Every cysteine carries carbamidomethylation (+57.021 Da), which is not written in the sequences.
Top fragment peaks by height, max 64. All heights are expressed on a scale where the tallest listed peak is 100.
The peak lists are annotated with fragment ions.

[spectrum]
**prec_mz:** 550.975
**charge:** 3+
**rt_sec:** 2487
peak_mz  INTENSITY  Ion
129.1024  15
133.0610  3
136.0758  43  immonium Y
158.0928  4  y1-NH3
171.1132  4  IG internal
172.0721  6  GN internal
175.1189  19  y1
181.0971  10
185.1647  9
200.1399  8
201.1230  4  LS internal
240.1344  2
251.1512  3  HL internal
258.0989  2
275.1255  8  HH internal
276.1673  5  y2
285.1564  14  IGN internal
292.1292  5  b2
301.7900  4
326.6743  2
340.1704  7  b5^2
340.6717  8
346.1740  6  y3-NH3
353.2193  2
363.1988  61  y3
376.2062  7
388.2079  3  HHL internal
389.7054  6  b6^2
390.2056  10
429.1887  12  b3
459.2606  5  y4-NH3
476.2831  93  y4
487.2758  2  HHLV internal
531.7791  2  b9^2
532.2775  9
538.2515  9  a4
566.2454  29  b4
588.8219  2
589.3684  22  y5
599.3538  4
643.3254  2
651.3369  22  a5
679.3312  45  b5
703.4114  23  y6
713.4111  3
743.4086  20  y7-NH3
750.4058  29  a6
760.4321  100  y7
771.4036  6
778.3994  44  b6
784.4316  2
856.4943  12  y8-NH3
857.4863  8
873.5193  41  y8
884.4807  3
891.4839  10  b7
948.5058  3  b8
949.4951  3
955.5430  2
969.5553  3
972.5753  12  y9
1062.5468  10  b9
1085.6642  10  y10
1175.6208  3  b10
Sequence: YQHHLVIGNLLSTR (0.99)
From protein: Phosphopantothenate-cysteine ligase (SMACR_05243, A0A8S8ZTD0); Residues: 321-334; Order taken from the database: Y1-Q2

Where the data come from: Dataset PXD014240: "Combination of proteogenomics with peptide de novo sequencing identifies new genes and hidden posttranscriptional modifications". The sample was obtained from Sordaria macrospora. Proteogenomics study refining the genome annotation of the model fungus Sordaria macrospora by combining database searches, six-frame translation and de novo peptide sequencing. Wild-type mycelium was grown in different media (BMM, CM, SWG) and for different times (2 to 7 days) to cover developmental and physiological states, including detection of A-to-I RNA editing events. Cleavage enzyme: trypsin.